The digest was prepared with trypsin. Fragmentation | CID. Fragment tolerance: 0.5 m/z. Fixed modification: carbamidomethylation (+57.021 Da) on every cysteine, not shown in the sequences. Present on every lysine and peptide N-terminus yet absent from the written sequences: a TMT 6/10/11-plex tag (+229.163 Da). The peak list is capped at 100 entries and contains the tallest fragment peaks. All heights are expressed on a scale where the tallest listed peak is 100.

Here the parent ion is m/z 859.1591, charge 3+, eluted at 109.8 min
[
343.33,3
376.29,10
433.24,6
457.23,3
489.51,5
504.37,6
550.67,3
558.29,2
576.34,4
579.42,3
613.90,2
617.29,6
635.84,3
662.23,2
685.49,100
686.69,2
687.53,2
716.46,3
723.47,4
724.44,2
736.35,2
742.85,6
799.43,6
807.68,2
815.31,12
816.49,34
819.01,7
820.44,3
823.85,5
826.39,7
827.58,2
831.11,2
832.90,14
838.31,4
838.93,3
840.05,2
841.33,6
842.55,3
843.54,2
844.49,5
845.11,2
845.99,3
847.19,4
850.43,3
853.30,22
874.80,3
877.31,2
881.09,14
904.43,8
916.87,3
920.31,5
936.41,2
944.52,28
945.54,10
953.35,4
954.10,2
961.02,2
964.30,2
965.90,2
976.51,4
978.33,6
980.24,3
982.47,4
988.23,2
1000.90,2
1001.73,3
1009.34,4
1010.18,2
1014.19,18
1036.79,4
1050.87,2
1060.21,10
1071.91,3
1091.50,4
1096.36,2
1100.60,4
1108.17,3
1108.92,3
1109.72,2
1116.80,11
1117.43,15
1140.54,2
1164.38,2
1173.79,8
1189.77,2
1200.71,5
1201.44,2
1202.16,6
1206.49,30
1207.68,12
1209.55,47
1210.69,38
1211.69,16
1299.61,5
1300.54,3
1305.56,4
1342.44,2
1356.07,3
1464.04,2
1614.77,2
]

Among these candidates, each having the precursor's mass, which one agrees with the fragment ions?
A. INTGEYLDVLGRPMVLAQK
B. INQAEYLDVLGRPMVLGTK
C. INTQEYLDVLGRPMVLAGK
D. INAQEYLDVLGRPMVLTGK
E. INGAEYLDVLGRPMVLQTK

Candidate C.

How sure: secure
Fragment annotation: y1 at 376.29, y2 at 433.24, y4 at 617.29, y5 at 716.46, y7 at 944.52, y9++ at 579.42, y10++ at 635.84, y11++ at 685.49, y12++ at 742.85, y13++ at 799.43, y14++ at 881.09, y17++ at 1060.21, y18++ at 1117.43, b2 at 457.23, b3 at 558.29, b5 at 815.31, b6 at 978.33, b7 at 1091.50, b8 at 1206.49, b9 at 1305.56, b12++ at 816.49, y9-NH3 at 1140.54, b12-NH3 at 1614.77, p-H2O+++ at 853.30, b8 M+1 at 1207.68